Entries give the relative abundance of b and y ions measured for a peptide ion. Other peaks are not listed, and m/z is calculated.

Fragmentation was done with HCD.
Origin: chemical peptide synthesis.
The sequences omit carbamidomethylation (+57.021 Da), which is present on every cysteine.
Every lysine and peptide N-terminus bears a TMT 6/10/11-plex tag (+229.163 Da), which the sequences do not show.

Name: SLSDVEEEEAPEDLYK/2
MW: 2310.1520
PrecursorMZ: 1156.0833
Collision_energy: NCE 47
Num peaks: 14
317.202 66 b1+
376.276 31 y1+
430.286 22 b2+
517.318 15 b3+
539.339 14 y2+
632.345 100 b4+
652.423 9 y3+
731.414 12 b5+
767.450 2 y4+
860.456 15 b6+
989.499 9 b7+
993.545 2 y6+
1118.542 4 b8+
1247.584 2 b9+

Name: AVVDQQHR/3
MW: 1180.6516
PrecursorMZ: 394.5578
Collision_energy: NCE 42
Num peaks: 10
156.593 5 y2++
175.119 45 y1+
301.207 100 b1+
312.178 12 y2+
400.276 82 b2+
440.236 8 y3+
499.344 16 b3+
568.295 5 y4+
614.371 14 b4+
683.322 4 y5+

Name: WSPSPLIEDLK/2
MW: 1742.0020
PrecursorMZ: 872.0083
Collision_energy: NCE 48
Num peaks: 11
376.276 62 y1+
416.250 100 b1+
489.360 87 y2+
503.282 64 b2+
600.334 4 b3+
604.387 19 y3+
687.366 23 b4+
733.429 16 y4+
846.513 10 y5+
897.503 7 b6+
1056.650 8 y7+

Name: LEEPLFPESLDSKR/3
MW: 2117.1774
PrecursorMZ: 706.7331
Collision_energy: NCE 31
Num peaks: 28
175.119 23 y1+
310.208 100 y3++
343.254 25 b1+
367.722 6 y4++
424.264 4 y5++
467.780 64 y6++
472.297 27 b2+
580.827 64 y8++
601.339 73 b3+
619.409 11 y3+
654.361 23 y9++
698.392 11 b4+
710.904 4 y10++
734.436 6 y4+
759.430 73 y11++
811.476 70 b5+
823.951 20 y12++
847.520 4 y5+
888.472 30 y13++
934.552 12 y6+
958.545 70 b6+
972.540 29 b13++
1063.594 7 y7+
1160.647 61 y8+
1184.640 18 b8+
1307.716 8 y9+
1499.783 24 b11+
1517.853 6 y11+

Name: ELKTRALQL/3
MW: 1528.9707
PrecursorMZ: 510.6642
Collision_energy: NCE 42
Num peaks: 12
132.102 27 y1+
260.160 12 y2+
359.213 38 b1+
415.281 100 b3++
465.805 30 b4++
472.297 12 b2+
529.848 22 y7++
543.855 12 b5++
579.374 5 b6++
586.390 25 y8++
635.916 22 b7++
701.430 15 y6+

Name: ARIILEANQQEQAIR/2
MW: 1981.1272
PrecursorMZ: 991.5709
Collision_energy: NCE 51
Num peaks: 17
175.119 100 y1+
288.203 12 y2+
301.207 53 b1+
457.308 47 b2+
487.299 16 y4+
498.824 9 b7++
555.845 26 b8++
570.393 9 b3+
616.341 10 y5+
619.875 9 b9++
683.477 7 b4+
796.561 7 b5+
925.603 31 b6+
996.640 9 b7+
1057.538 5 y9+
1110.683 19 b8+
1238.742 5 b9+

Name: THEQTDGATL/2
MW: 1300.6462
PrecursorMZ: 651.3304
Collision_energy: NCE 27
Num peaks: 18
132.102 1 y1+
233.150 26 y2+
361.208 1 y4+
413.716 5 b5++
468.277 4 b2+
471.230 23 b6++
476.235 1 y5+
499.741 60 b7++
535.259 100 b8++
577.283 29 y6+
585.783 63 b9++
597.319 7 b3+
725.378 8 b4+
826.426 5 b5+
941.453 7 b6+
998.474 4 b7+
1069.511 16 b8+
1170.559 1 b9+

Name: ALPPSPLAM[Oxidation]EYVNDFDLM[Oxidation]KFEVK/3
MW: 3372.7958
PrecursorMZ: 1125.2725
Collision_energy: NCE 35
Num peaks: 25
301.207 69 b1+
376.276 22 y1+
414.291 100 b2+
475.344 12 y2+
511.344 6 b3+
554.860 5 y5++
604.387 8 y3+
628.378 1 y6++
684.920 8 y7++
695.429 17 b5+
742.433 1 y8++
751.455 9 y4+
815.968 7 y9++
873.481 1 y10++
905.566 7 b7+
930.503 3 y11++
976.603 7 b8+
980.037 2 y12++
1061.568 5 y13++
1108.713 6 y5+
1252.681 2 b10+
1255.748 2 y6+
1340.194 3 y18++
1480.763 2 y21++
1483.859 1 y8+

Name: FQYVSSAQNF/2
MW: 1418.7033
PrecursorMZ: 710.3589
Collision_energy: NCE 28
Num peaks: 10
166.086 20 y1+
280.129 64 y2+
408.188 15 y3+
505.297 13 b2+
668.361 45 b3+
767.429 100 b4+
854.461 35 b5+
941.493 49 b6+
1012.530 77 b7+
1140.589 70 b8+